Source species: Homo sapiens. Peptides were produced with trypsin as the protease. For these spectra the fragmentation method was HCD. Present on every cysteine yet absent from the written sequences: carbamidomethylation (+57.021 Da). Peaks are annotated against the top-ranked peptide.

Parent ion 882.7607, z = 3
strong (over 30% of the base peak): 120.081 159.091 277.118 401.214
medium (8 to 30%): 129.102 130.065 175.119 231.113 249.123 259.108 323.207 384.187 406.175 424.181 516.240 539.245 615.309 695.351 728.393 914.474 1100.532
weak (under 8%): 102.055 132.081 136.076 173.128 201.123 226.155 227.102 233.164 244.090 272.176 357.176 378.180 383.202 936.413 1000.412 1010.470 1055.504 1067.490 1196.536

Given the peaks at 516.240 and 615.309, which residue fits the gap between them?
Taking the difference yields 99.069, in agreement with valine (V), residue mass 99.068.

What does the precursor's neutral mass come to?
It is 2645.260 Da, since (m/z − 1.00728) × 3 gives that value.

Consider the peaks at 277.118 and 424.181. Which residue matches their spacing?
The two peaks differ by 147.063; this matches phenylalanine (F), residue mass 147.068.

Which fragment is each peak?
175.119 (y1 +R); 401.214 (y3 +PE); 516.240 (y4 +D); 615.309 (y5 +V); 728.393 (y6 +I); 914.474 (y7 +W); 1100.532 (y9 +GE); 1055.504 (y17++); 277.118 (b2 +EF); 424.181 (b3 +F); 383.202 (y3-H2O); 384.187 (y3-NH3); 259.108 (b2-H2O); 406.175 (b3-H2O); 102.055 (a1); 249.123 (a2); 226.155 (internal PK); 227.102 (internal PE); 323.207 (internal PPK); 695.351 (internal PPKGWE); 120.081 (immonium F); 159.091 (immonium W)

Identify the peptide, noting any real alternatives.
EFFLPPKGWEWEGEWIVDPER [very high]

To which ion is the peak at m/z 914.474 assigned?
Assignment for m/z 914.474: y7, i.e. the last 7 residues (WIVDPER), charge 1+.